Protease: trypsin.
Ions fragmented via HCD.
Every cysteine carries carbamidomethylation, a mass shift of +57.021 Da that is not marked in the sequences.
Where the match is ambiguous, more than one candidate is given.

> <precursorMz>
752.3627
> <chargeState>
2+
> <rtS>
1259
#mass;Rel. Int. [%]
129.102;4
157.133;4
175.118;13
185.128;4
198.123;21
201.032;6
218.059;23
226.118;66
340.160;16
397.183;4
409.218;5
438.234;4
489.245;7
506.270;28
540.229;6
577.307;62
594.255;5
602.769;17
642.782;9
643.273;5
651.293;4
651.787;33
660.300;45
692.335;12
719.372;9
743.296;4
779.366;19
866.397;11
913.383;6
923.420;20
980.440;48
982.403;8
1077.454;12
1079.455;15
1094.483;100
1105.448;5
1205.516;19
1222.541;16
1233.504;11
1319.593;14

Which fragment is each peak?
y1 +R (175.118), y3 +AY (409.218), y4 +P (506.270), y5 +A (577.307), y6 +D (692.335), y7 +S (779.366), y8 +S (866.397), y9 +G (923.420), y10 +G (980.440), y11 +N (1094.483), y12 +Q (1222.541), y13 +P (1319.593), y13^2 (660.300), b2 +LA (185.128), y4-NH3 (489.245), y11-NH3 (1077.454), y12-NH3 (1205.516), y12-H2O^2 (602.769), y13-H2O^2 (651.293), y13-NH3^2 (651.787), a2 (157.133), int PQ-CO (198.123), int PQ (226.118), int PQN (340.160), int PQNG (397.183)

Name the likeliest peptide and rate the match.
LAPQNGGSSDAPAYR (0.99)

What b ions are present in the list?
b2.

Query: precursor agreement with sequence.
The error is -0.3 ppm relative to the theoretical m/z of 752.3630.